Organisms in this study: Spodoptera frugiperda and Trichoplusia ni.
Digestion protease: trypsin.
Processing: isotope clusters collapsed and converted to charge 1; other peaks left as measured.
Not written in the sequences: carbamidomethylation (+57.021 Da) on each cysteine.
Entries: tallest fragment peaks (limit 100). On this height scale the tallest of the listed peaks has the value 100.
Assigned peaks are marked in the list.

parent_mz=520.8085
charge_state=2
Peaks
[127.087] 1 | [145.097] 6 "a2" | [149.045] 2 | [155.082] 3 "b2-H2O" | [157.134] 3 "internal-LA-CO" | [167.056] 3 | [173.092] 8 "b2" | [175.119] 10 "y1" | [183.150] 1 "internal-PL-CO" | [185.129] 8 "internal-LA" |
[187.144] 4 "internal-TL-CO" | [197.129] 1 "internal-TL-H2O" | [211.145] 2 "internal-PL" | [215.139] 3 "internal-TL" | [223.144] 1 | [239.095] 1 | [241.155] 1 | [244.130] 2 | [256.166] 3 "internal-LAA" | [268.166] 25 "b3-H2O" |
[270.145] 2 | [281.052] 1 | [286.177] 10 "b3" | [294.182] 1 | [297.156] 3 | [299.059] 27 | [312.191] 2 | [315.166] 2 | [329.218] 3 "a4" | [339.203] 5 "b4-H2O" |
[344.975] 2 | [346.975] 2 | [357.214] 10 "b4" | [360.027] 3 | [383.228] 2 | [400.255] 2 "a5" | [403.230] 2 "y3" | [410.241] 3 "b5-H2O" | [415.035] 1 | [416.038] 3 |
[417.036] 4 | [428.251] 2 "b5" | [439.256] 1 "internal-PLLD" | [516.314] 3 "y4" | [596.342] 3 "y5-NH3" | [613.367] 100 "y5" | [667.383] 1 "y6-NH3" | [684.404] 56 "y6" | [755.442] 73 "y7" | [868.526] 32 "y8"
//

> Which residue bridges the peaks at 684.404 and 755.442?
The difference is 71.038, which corresponds to alanine (A), residue mass 71.037.

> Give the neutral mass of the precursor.
That works out to 1039.602 Da: (m/z − 1.00728) × 2.

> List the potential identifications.
ATLAAPLLDR
ID confidence: almost certain

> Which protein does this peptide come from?
Protein anon-37Cs-like isoform X1 (LOC113508941, A0A7E5X3Y2, Trichoplusia ni), residues 435 to 444.

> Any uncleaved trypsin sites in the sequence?
There are none.